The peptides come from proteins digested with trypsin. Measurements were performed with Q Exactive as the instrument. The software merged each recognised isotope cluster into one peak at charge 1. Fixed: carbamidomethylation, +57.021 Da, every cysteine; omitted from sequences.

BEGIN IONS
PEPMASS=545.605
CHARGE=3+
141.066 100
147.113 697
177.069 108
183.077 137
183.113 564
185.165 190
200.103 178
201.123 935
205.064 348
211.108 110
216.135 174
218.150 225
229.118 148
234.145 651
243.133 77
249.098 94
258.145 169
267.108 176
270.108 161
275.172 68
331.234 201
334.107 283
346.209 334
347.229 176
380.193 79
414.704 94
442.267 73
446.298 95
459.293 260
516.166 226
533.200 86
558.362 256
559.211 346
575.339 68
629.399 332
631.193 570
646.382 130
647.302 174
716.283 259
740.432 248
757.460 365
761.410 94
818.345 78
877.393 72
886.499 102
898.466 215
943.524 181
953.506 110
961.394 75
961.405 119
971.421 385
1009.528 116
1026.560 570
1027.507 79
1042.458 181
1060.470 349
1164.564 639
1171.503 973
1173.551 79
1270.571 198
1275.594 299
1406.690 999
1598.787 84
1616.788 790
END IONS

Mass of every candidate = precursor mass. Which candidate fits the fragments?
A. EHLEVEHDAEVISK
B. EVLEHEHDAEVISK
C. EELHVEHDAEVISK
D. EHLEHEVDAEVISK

The peptide is EVLEHEHDAEVISK (B). Matched b and y ions: 12 for A, 14 for B, 10 for C and 10 for D.

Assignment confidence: 99%
Assigned peaks:
147.113  y1
234.145  y2
347.229  y3
446.298  y4
575.339  y5
646.382  y6
761.410  y7
898.466  y8
1027.507  y9
1164.564  y10
647.302  y11^2
1406.690  y12
229.118  b2
1060.470  b9
216.135  y2-H2O
1275.594  y11-H2O
211.108  b2-H2O
971.421  b8-H2O
1042.458  b9-H2O
1171.503  b10-H2O
1270.571  b11-H2O
201.123  a2
243.133  int. LE
249.098  int. EH-H2O
267.108  int. EH
380.193  int. LEH